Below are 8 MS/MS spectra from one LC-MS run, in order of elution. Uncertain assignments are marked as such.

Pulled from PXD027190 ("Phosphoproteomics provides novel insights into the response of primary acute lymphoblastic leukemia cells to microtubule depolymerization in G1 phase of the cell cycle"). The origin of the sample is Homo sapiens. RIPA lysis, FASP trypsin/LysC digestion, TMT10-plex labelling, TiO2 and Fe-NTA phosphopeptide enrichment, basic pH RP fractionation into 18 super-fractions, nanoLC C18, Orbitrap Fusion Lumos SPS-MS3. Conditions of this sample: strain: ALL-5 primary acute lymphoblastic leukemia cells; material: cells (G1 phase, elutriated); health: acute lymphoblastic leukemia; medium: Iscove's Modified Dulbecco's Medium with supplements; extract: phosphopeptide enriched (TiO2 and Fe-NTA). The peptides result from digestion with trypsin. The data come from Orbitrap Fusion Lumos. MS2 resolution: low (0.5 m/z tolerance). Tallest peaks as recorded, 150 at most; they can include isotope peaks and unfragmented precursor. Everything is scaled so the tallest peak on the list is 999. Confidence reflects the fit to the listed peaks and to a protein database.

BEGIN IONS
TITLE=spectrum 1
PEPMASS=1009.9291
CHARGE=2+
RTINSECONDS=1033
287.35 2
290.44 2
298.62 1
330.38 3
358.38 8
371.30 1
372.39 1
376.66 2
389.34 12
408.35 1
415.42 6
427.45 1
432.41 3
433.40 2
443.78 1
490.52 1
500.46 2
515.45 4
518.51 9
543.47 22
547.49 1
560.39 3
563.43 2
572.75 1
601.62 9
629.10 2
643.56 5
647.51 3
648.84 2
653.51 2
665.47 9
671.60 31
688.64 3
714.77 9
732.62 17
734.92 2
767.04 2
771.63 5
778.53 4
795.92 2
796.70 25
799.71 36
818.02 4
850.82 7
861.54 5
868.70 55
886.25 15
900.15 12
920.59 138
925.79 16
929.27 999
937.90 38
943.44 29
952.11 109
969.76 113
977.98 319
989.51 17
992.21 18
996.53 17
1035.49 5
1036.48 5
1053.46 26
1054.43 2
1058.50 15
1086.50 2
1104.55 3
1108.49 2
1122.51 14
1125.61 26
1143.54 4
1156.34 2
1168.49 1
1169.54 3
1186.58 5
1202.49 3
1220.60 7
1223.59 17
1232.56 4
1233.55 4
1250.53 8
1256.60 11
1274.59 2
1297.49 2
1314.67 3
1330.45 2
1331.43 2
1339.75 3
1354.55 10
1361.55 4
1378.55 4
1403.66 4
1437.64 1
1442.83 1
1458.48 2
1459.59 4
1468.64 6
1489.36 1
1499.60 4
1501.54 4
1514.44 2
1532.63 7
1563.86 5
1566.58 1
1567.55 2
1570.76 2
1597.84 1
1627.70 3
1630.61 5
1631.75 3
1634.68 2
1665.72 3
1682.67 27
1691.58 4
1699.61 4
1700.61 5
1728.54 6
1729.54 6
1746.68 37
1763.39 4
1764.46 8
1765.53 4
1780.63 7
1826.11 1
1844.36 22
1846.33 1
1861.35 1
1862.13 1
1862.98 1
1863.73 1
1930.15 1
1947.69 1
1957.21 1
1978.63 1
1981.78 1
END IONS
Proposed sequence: (tmt)-GAGQQQS(ph)QEMM(ox)EVDR
Certainty: probable, 90%
Modifications: a TMT 6/10/11-plex tag on the N-terminus, phosphorylation on S7 and oxidation on M11
Assigned peaks:
868.70: b7-H3PO4
1746.68: b14-H3PO4
799.71: b6
671.60: b5
1125.61: b9-H3PO4
1053.46: y8
796.70: y6
543.47: b4
1054.43: y8 isotope

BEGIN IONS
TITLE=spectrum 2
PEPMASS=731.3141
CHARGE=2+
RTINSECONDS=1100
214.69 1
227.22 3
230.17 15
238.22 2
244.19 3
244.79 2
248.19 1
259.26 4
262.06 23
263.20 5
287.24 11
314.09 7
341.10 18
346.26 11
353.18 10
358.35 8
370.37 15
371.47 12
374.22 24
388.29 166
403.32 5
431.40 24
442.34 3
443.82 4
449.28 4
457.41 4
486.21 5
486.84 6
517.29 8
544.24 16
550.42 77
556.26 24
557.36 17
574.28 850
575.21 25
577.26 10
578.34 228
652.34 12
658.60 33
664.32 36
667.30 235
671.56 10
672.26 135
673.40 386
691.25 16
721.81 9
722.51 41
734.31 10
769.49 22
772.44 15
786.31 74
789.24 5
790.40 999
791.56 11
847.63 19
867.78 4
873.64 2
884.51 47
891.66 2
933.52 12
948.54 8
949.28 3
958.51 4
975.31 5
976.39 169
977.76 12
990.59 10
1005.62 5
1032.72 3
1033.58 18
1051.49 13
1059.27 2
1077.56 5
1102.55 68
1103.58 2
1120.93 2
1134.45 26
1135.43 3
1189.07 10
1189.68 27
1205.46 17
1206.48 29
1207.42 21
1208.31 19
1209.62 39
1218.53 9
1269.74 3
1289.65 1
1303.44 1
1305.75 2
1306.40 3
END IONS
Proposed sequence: (tmt)-GSGFPDGEGS(ph)SR
Certainty: probable, 90%
Lower-ranked matches: (tmt)-GSGFPDGEGSS(ph)R - outside chance, 10%
Modifications: a TMT 6/10/11-plex tag on the N-terminus and phosphorylation on S10
Assigned peaks, taking the likeliest candidate:
790.40: b6
574.28: y6-H3PO4
578.34: b4
976.39: b8
388.29: y4-H3PO4
672.26: y6
550.42: a4
786.31: y8-H3PO4
1102.55: b10-H3PO4
884.51: y8
722.51: precursor-H2O++
1189.68: b11-H3PO4
575.21: y6-H3PO4 isotope
374.22: b2
431.40: b3
262.06: y2
791.56: b6 isotope
517.29: y5-H3PO4
1103.58: b10-H3PO4 isotope

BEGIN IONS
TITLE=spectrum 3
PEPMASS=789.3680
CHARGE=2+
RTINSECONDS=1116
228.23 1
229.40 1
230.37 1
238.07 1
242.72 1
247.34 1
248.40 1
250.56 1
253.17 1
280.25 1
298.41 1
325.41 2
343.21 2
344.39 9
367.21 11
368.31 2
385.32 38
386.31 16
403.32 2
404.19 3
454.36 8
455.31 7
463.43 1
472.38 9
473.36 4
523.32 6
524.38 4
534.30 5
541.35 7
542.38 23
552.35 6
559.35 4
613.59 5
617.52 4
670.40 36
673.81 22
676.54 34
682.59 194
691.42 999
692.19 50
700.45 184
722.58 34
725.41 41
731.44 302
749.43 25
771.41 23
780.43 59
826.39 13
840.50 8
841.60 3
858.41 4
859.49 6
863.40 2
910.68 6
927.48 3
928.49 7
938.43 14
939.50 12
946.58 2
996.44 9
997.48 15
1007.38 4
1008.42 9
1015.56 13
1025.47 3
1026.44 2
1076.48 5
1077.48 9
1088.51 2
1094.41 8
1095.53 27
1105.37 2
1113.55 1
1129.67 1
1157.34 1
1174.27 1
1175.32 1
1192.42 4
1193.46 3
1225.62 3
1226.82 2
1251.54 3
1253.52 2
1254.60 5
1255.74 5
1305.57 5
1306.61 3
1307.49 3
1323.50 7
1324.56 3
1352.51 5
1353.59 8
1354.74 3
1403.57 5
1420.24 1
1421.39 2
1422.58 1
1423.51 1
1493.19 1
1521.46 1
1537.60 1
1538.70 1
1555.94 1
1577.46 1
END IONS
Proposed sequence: (tmt)-RSS(ph)GELSS(ph)PLR
Certainty: uncertain, 45%
Lower-ranked matches: (tmt)-RS(ph)SGELSS(ph)PLR - outside chance, 35%; (tmt)-RSS(ph)GELS(ph)SPLR - outside chance, 5%
Assigned peaks, taking the likeliest candidate:
780.43: precursor-H2O++
385.32: y3
1095.53: b8-H3PO4
542.38: b3-H3PO4
840.50: y8-H3PO4
928.49: b7-H3PO4
541.35: y5-H3PO4

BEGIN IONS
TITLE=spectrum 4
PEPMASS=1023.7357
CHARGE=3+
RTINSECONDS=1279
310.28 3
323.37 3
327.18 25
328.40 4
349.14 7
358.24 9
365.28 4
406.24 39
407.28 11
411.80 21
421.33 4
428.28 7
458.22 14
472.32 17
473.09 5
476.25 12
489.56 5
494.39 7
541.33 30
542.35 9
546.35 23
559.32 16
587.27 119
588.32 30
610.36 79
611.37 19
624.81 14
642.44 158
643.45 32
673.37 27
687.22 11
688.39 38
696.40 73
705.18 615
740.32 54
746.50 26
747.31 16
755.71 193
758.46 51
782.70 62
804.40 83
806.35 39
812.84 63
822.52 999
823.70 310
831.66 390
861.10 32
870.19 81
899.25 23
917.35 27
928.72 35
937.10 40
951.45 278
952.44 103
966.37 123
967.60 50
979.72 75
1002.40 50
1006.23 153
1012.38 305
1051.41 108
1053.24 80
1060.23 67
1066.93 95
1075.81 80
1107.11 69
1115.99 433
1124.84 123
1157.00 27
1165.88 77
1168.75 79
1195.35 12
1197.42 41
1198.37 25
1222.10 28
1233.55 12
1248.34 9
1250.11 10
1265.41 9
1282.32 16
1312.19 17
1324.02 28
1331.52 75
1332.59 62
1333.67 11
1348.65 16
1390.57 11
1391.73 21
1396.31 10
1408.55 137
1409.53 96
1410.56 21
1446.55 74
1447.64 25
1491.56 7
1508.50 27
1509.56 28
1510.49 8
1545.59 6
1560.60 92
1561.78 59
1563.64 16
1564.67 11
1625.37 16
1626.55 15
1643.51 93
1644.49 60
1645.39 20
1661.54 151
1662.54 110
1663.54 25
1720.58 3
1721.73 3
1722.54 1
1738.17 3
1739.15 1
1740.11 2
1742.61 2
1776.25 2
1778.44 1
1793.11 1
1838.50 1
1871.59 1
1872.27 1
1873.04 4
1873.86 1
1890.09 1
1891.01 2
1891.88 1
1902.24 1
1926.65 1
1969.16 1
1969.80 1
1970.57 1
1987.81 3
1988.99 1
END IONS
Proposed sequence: (tmt)-QNST(ph)PESDYDNTPNDMEPDGM(ox)GSSR
Certainty: favoured, 65%
Lower-ranked matches: (tmt)-QNS(ph)TPESDYDNTPNDMEPDGM(ox)GSSR - outside chance, 15%; (tmt)-QNSTPES(ph)DYDNTPNDMEPDGM(ox)GSSR - outside chance, 15%
Assigned peaks, taking the likeliest candidate:
822.52: y8 or b12-H2O++
705.18: y13++
831.66: b12++
951.45: y9 or y17++
755.71: y14++
642.44: b4-H3PO4
1661.54: b12
1408.55: y13
1124.84: b17++
966.37: b6
1662.54: b12 isotope
1409.53: y13 isotope
1643.51: b12-H2O
1560.60: b11
804.40: y8-H2O
870.19: y16++
1053.24: b7
1075.81: b17-H3PO4++
610.36: y6
1331.52: b9
1446.55: b10
1060.23: b16++
1644.49: b12-H2O isotope
1561.78: b11 isotope
740.32: b4
1197.42: y11
937.10: b14++
406.24: y4
643.45: b4-H3PO4 isotope
541.33: b3-H2O
1509.56: y14
1447.64: b10 isotope
1198.37: y11 isotope
411.80: y8++
611.37: y6 isotope
1563.64: b12-H3PO4
407.28: y4 isotope
1564.67: b12-H3PO4 isotope
542.35: b3-H2O isotope
1510.49: y14 isotope

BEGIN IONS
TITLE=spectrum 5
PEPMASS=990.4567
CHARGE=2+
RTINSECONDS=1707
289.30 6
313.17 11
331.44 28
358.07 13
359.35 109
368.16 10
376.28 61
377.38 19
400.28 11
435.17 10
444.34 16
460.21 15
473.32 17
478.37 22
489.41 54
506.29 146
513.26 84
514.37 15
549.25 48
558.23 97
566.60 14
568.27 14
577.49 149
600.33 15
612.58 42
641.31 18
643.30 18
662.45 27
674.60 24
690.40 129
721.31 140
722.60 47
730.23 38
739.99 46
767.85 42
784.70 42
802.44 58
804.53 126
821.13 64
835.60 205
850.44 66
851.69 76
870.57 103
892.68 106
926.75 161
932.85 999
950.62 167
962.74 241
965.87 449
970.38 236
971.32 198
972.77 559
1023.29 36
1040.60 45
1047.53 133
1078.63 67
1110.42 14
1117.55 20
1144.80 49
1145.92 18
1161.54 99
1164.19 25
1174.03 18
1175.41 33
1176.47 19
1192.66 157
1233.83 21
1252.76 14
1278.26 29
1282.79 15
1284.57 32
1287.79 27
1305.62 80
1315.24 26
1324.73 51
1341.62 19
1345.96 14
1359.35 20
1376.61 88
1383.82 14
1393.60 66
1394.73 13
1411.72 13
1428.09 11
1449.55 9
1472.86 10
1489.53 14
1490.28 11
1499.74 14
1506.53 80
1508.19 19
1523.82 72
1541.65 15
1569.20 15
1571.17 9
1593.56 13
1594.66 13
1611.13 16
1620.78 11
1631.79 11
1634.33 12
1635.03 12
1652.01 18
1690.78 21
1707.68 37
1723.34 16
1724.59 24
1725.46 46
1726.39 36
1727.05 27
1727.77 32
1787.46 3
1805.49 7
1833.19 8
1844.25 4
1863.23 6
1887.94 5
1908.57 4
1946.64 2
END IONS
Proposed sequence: (tmt)-EFALNNENYSLS(ph)NR
Certainty: uncertain, 50%
Lower-ranked matches: (tmt)-EFALNNENYS(ph)LSNR - uncertain, 50%
Assigned peaks, taking the likeliest candidate:
1192.66: y10-H3PO4
577.49: b3
506.29: b2
721.31: y6-H3PO4
1047.53: b7
690.40: b4
804.53: b5
359.35: b1
1161.54: b8
558.23: y5-H3PO4
1376.61: y12-H3PO4
1305.62: y11-H3PO4
1523.82: y13-H3PO4
1078.63: y9-H3PO4
1393.60: b10-H2O
1324.73: b9
549.25: a3
1707.68: b13-H3PO4
662.45: a4
478.37: a2

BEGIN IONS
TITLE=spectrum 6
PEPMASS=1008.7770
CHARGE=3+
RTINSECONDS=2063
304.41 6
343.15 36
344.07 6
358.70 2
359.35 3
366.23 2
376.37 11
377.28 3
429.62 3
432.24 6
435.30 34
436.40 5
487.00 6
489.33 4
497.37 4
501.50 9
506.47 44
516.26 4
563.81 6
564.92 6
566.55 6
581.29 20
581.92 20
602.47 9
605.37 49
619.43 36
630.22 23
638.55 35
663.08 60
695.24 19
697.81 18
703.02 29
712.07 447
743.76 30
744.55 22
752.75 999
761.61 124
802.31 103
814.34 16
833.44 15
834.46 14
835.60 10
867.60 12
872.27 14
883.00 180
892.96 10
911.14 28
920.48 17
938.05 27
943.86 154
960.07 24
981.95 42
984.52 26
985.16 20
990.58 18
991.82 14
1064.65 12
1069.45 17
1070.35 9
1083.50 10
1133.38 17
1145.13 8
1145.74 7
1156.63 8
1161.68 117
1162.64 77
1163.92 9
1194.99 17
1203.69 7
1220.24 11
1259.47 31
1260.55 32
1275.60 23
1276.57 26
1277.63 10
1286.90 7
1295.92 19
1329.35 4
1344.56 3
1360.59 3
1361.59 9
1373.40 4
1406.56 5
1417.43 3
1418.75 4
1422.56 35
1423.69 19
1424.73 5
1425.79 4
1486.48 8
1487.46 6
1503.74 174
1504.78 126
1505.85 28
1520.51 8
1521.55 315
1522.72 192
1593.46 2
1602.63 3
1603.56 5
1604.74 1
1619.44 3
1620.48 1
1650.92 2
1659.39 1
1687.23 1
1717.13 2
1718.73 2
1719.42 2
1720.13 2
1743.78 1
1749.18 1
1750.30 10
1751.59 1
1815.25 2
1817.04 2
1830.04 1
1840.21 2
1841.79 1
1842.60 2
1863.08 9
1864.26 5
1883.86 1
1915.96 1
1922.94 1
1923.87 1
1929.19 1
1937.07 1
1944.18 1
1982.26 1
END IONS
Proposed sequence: (tmt)-S(ph)DSTNSEDNYVPMNPGSSTLLAMER
Certainty: uncertain, 50%
Lower-ranked matches: (tmt)-SDS(ph)TNSEDNYVPMNPGSSTLLAMER - outside chance, 30%; (tmt)-SDST(ph)NSEDNYVPMNPGSSTLLAMER - outside chance, 10%; (tmt)-SDSTNS(ph)EDNYVPMNPGSSTLLAMER - outside chance, 10%
Assigned peaks, taking the likeliest candidate:
752.75: y14++
712.07: b10++
1521.55: b11
1522.72: b11 isotope
883.00: y16++ or b14-H3PO4++
1503.74: y14
1504.78: y14 isotope
1161.68: y11
802.31: y15++
1162.64: y11 isotope
506.47: y4
619.43: y5
638.55: y12++
1422.56: b10
435.30: y3
1259.47: b9
1275.60: y12
436.40: y3 isotope

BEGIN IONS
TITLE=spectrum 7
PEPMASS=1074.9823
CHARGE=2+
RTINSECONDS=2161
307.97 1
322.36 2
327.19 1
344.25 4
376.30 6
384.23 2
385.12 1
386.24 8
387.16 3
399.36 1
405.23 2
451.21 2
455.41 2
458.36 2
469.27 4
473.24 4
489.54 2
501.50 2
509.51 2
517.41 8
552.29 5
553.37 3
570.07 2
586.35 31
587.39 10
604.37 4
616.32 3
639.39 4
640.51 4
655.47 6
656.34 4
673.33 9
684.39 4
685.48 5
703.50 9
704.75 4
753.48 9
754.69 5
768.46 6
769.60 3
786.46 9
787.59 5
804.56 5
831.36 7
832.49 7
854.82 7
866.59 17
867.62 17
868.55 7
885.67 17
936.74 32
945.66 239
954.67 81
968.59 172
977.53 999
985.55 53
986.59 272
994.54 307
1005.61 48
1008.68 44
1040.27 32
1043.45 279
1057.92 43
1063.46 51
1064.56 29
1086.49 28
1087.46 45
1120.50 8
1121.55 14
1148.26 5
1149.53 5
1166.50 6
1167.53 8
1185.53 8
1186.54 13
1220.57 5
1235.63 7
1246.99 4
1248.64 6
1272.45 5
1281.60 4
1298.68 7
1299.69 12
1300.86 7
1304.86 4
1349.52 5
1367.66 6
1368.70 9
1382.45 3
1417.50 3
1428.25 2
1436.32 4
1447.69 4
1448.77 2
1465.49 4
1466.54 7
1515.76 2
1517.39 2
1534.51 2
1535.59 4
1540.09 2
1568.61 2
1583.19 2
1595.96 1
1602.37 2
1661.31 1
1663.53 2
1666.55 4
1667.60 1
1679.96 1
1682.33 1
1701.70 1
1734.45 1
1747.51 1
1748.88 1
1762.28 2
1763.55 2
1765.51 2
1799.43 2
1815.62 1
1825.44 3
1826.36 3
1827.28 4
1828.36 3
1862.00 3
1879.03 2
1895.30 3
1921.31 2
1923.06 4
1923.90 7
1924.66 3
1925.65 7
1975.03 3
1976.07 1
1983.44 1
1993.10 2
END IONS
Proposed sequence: (tmt)-RMS(ph)S(ph)LVGPTQSFFM(ox)R
Certainty: uncertain, 40%
Lower-ranked matches: (tmt)-RMS(ph)SLVGPTQS(ph)FFM(ox)R - outside chance, 5%; (tmt)-RMSS(ph)LVGPTQS(ph)FFM(ox)R - outside chance, 5%
Assigned peaks, taking the likeliest candidate:
1063.46: b6
586.35: b3-H3PO4
1064.56: b6 isotope
1086.49: y9
587.39: b3-H3PO4 isotope

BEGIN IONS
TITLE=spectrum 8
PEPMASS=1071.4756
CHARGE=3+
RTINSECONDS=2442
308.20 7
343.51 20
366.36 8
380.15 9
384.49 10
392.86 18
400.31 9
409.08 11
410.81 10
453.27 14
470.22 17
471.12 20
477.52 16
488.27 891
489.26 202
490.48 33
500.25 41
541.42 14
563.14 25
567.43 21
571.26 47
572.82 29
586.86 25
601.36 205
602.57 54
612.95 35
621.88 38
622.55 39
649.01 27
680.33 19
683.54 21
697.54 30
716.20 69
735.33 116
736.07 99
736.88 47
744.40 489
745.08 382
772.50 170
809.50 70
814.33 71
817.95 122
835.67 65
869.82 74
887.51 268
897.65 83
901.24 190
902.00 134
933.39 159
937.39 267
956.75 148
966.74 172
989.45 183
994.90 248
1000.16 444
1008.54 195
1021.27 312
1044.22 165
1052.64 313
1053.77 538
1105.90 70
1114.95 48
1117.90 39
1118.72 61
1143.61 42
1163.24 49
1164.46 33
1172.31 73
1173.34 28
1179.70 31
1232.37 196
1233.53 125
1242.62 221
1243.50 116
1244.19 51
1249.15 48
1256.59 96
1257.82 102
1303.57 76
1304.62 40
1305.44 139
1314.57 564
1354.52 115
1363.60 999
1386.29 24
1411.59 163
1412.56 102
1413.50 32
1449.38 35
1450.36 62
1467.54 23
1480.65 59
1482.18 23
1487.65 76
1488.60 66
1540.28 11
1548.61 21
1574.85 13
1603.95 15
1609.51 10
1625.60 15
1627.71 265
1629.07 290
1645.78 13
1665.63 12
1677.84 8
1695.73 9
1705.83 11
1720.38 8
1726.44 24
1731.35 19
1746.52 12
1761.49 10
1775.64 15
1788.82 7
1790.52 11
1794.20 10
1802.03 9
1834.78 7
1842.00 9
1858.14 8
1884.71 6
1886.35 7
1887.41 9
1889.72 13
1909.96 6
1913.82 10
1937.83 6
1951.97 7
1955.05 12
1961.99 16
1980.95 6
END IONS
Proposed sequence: (tmt)-LLDLS(ph)DSTSVAS(ph)FPSADETDGNLPESR
Certainty: uncertain, 55%
Lower-ranked matches: (tmt)-LLDLSDS(ph)TSVAS(ph)FPSADETDGNLPESR - outside chance, 20%; (tmt)-LLDLSDSTS(ph)VAS(ph)FPSADETDGNLPESR - outside chance, 15%
Assigned peaks, taking the likeliest candidate:
488.27: y4
1314.57: b23-H3PO4++
1053.77: b7
744.40: y14++
1021.27: y19-H2O++
887.51: y8
1627.71: b13-H3PO4
1242.62: b10-H3PO4
601.36: y5
489.26: y4 isotope
1232.37: y11
901.24: y16++
966.74: b6
772.50: y7
1411.59: b24++ or b11
1233.53: y11 isotope
817.95: y15++
1243.50: b10-H3PO4 isotope
735.33: y14-H2O++
1257.82: b22-H3PO4++
1487.65: y14
1303.57: y12
1172.31: b20-H3PO4++
1488.60: y14 isotope
1480.65: b12-H3PO4
571.26: b3
1143.61: b9-H3PO4
1304.62: y12 isotope